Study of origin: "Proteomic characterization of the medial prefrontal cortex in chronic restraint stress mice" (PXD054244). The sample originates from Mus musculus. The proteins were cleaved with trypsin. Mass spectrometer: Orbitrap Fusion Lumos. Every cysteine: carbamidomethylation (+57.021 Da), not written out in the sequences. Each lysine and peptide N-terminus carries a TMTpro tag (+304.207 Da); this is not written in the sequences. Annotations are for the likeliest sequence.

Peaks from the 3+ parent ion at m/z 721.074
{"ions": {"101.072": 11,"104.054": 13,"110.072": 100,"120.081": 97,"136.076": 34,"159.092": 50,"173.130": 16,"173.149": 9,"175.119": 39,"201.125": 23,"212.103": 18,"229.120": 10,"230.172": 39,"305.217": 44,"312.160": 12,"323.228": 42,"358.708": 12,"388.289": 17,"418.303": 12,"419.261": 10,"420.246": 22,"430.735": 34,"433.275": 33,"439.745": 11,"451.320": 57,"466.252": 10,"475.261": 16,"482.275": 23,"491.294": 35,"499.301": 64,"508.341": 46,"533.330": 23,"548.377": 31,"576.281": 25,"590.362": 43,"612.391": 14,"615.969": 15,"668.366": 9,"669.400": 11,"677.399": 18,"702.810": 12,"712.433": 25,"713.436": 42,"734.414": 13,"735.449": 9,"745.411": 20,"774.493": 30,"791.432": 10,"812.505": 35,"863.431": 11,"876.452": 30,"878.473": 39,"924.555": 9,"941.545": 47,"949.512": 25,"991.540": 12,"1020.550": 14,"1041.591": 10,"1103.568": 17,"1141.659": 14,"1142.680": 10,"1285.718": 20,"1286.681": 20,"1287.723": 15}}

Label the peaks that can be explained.
175.119 y1+ +R, 499.301 y4+ +PNL, 612.391 y5+ +L, 713.436 y6+ +T, 812.505 y7+ +V, 941.545 y8+ +E, 1141.659 y10+ +TV, 491.294 b1+ +W, 590.362 b2+ +V, 677.399 b3+ +S, 734.414 b4+ +G, 878.473 b6+ +SG, 949.512 b7+ +A, 1020.550 b8+ +A, 482.275 y4-NH3+, 1103.568 b9-H2O+, 159.092 immonium W, 305.217 cleaved tag

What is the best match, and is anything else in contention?
WVSGSGAATVEVTLPNLR
P(correct): 0.99
Runners-up: none

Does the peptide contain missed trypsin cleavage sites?
Count: 0.

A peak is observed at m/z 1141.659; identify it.
mz=1141.659; ion=y10+; description=the last 10 residues (TVEVTLPNLR), charge 1+